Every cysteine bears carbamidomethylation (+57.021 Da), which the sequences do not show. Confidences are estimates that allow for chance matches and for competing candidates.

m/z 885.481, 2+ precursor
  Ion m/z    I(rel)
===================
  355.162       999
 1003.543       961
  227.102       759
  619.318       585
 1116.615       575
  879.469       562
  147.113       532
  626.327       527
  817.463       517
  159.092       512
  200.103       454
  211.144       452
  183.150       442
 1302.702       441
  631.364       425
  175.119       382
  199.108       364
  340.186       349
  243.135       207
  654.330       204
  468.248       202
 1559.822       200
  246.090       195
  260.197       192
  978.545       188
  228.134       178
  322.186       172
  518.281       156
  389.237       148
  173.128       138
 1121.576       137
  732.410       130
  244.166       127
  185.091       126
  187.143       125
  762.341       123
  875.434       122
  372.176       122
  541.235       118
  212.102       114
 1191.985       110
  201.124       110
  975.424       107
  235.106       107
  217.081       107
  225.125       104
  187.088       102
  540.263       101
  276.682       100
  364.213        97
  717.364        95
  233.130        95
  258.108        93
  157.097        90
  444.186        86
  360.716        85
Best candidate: LPEQWLWSVLEEIK
Confidence: 99%
Mods: none
Monoisotopic mass: 1768.9400 Da
Intensity explained: 66%
Protein: tRNA (32-2'-O)-methyltransferase regulator THADA (THADA, Q6YHU6)
Species: Homo sapiens
Observed mass: 1768.947 Da
Identified fragments:
PEQ internal 355.162
y8 1003.543
PE internal 227.102
y9 1116.615
y1 147.113
a5 626.327
y7 817.463
immonium W 159.092
b2 211.144
a2 183.150
y10 1302.702
y5 631.364
PE-CO internal 199.108
b3 340.186
LE internal 243.135
b5 654.330
b4 468.248
y12 1559.822
y2 260.197
y4 518.281
y3 389.237
b9-H2O 1121.576
LEE internal 372.176
PEQW internal 541.235
LE-H2O internal 225.125
EQ internal 258.108
EQW internal 444.186

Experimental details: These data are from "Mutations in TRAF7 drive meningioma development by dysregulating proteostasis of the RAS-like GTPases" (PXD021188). The sample was sourced from Homo sapiens. Sample details: material: primary meningeal cells; extract: tryptic digest, total proteome. The peptides result from digestion with trypsin. Instrument | Q Exactive HF.